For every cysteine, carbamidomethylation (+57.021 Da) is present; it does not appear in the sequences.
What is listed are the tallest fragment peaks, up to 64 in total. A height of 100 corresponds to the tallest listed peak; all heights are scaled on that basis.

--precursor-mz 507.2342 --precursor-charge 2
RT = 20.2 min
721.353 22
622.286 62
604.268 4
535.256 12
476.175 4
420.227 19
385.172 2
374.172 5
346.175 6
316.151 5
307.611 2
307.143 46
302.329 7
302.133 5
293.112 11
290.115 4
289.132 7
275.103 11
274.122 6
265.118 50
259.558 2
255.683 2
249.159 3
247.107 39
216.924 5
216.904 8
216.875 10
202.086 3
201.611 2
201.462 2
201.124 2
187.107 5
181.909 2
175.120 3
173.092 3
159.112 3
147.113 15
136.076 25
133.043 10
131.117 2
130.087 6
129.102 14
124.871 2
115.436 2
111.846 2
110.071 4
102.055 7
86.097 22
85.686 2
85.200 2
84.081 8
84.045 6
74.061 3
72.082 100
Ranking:
* EYVSDICK, very high
Mods: only the fixed ones | Elemental formula: C43H68N10O16S | Monoisotopic mass: 1012.4535 Da | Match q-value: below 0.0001 | Observed mass: 1012.454 Da
Fragment matches: imm. V 72.082 | y5 622.286 | a2 265.118 | y2 307.143 | imm. Y 136.076 | y6 721.353 | imm. L/I 86.097 | y3 420.227 | y1 147.113 | y1-H2O 129.102 | y4 535.256 | b2 293.112 | b2-H2O 275.103 | imm. C(cam) 133.043 | imm. K-NH3 84.081 | y2-H2O 289.132 | a1 102.055 | int(IC) 274.122 | imm. E-H2O 84.045 | y1-NH3 130.087 | int(SDI) 316.151 | int(VS) 187.107 | b3-H2O 374.172 | int(VSD) 302.133 | y2-NH3 290.115 | int(VS-CO) 159.112

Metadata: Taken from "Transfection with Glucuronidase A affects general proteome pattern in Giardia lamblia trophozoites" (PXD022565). Origin (species): Giardia duodenalis assemblage B. Recorded for this sample: strain: WBC6; material: trophozoites; genotype: wild type (untransfected); medium: modified TYI-S-33. Cleaved with trypsin. These are HCD spectra acquired on Q Exactive HF.